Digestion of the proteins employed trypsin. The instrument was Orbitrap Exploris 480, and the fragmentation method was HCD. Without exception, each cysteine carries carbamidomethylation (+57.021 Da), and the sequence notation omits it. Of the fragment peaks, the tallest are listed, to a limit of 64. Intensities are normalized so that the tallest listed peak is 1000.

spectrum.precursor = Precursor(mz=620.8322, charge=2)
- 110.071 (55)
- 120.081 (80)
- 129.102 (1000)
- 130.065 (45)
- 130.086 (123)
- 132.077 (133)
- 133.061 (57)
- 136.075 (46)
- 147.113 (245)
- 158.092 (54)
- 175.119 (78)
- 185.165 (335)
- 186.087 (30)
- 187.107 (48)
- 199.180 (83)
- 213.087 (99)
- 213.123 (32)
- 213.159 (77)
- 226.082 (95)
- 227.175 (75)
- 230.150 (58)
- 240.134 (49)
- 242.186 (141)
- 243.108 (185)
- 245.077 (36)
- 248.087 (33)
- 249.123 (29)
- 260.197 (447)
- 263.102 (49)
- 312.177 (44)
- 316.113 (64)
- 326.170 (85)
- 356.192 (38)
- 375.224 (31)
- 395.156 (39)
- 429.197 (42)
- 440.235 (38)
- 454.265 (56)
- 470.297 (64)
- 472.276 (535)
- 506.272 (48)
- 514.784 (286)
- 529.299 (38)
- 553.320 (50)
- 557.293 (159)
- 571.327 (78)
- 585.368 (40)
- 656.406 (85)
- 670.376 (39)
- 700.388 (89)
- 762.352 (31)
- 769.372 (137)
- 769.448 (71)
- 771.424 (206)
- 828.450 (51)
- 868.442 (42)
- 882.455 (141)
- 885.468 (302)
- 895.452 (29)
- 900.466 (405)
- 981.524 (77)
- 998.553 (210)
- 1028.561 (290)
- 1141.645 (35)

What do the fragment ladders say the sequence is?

With a charge of 2+, the precursor at m/z 620.8322 amounts to 1239.650 Da as a neutral molecule.

y-ion ladder, read starting at the C-terminus, from H2O plus a proton (19.018):
y1 175.119: +156.101 = R
y2 312.177: +137.058 = H
y3 440.235: +128.058 = Q
y4 553.320: +113.085 = L/I
y5 700.388: +147.068 = F
y6 828.450: +128.062 = Q
y7 885.468: +57.018 = G
y8 998.553: +113.085 = L/I
From the last y ion up to MH+: 242.10 = possibly N + Q

From the N-terminus, the b series, with one proton (1.007) as its origin:
b2 243.108: +242.101 = possibly N + Q
b3 356.192: +113.084 = L/I

From these steps alone: [gap 242.101]LGQFLQHR. L = Leu or Ile.

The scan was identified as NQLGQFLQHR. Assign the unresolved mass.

242.101 Da is NQ, whose residues add up to 242.102.
Total: 1239.647 Da calculated, 1239.650 Da from the precursor.

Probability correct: 99%
Marked peaks: 110.071 is imm(H) | 120.081 is imm(F) | 158.092 is y(1)-NH3 | 175.119 is y(1) | 226.082 is b(2)-NH3 | 243.108 is b(2) | 312.177 is y(2) | 356.192 is b(3) | 440.235 is y(3) | 553.320 is y(4) | 700.388 is y(5) | 828.450 is y(6) | 868.442 is y(7)-NH3 | 885.468 is y(7) | 981.524 is y(8)-NH3 | 998.553 is y(8)